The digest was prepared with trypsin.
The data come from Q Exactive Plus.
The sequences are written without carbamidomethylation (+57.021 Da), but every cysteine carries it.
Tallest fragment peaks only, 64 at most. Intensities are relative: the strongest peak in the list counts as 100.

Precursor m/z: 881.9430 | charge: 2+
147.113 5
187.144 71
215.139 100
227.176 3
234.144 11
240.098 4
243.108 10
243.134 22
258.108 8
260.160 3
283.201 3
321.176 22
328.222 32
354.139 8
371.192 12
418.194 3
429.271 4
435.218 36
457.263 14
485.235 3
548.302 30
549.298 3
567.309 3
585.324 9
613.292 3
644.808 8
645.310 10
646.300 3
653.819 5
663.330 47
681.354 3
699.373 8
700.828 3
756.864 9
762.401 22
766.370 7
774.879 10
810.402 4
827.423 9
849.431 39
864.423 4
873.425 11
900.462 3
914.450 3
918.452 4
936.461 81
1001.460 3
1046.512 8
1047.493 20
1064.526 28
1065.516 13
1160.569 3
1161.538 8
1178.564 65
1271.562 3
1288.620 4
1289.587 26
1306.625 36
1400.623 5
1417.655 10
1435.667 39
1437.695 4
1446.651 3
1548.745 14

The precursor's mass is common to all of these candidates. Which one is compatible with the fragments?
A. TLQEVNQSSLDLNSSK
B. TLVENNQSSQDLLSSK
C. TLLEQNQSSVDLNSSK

C, peptide TLLEQNQSSVDLNSSK. How many b and y ions does each candidate match? 9 for A, 6 for B and 23 for C.

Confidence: 0.99
Peak annotations:
y_1	147.113
a_2	187.144
b_2	215.139
int. LL	227.176
y_2	234.144
int. EQ-H2O	240.098
int. QN	243.108
int. LE	243.134
int. EQ	258.108
y_3	321.176
b_3	328.222
int. LEQ	371.192
y_4-NH3	418.194
a_4	429.271
y_4	435.218
b_4	457.263
int. LEQN	485.235
y_5	548.302
b_5-H2O	567.309
b_5	585.324
y_12-H2O^2+	644.808
y_12-H2O^2+ isotope	645.310
y_6-NH3	646.300
y_12^2+	653.819
y_6	663.330
b_6-H2O	681.354
b_6	699.373
y_7	762.401
y_14-NH3^2+	766.370
y_14^2+	774.879
b_7-NH3	810.402
b_7	827.423
y_8	849.431
precursor-NH3^2+	873.425
b_8	914.450
y_9-H2O	918.452
y_9	936.461
y_10-H2O	1046.512
y_10-NH3	1047.493
y_10	1064.526
y_11-NH3	1161.538
y_11	1178.564
y_12-H2O	1288.620
y_12-NH3	1289.587
y_12	1306.625
y_13-H2O	1417.655
y_13	1435.667
y_14	1548.745